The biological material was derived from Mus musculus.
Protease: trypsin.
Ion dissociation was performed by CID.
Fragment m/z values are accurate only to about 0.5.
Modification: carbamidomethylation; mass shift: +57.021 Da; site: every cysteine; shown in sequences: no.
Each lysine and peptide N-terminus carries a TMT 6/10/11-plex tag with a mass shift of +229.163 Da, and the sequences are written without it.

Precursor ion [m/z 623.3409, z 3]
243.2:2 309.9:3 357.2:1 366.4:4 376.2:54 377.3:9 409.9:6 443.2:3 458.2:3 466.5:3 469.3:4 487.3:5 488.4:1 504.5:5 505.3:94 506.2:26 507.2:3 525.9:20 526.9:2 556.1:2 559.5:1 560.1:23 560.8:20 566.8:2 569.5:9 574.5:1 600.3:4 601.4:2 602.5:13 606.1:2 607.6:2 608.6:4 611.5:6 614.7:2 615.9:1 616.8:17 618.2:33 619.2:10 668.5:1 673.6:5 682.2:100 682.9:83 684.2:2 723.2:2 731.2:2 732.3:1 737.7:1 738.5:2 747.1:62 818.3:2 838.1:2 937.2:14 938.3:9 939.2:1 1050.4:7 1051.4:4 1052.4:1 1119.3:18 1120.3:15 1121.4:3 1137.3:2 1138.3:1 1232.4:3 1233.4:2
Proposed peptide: no peptide assigned
Measured neutral mass: 1867.001 Da